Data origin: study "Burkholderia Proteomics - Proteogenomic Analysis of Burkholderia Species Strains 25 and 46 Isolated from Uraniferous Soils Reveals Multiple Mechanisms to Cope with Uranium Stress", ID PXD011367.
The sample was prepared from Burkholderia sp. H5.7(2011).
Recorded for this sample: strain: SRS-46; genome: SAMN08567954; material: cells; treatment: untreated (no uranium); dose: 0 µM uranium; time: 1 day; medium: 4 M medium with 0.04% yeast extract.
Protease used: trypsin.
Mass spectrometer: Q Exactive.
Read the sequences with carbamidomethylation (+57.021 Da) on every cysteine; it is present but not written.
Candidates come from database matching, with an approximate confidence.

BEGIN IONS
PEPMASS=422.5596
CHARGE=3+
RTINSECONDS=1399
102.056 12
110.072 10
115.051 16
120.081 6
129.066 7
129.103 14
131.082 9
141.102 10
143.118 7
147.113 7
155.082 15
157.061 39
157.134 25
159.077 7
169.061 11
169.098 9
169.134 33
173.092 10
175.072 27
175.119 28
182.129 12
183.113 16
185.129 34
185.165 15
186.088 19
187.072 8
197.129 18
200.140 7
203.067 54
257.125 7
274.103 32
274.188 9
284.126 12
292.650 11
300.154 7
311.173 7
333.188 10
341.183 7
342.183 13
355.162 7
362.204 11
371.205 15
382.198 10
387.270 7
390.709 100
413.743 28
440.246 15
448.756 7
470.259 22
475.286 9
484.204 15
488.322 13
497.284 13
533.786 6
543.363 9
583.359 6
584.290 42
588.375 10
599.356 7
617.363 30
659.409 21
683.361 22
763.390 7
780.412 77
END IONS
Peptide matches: {"SDALVPVNHASR": "99%"}
Molecular formula: C53H88N18O18
Calculated monoisotopic mass: 1264.6524 Da
Precursor error: +3.6 ppm
Matched intensity: 55%
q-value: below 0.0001
Order not fixed by the main ion series: S1-D2, N8-H9, A10-S11
Identified fragments:
m/z 175.119: y1
m/z 333.188: y3
m/z 584.290: y5
m/z 292.650: y5^2+
m/z 683.361: y6
m/z 342.183: y6^2+
m/z 780.412: y7
m/z 390.709: y7^2+
m/z 440.246: y8^2+
m/z 203.067: b2
m/z 274.103: b3
m/z 763.390: y7-NH3
m/z 382.198: y7-NH3^2+
m/z 175.072: a2
m/z 131.082: int(AS-CO)
m/z 157.134: int(AL-CO)
m/z 159.077: int(AS)
m/z 169.134: int(VP-CO)
m/z 185.129: int(AL)
m/z 187.072: int(DA)
m/z 197.129: int(VP)
m/z 300.154: int(DAL)
m/z 311.173: int(PVN)
m/z 110.072: immonium H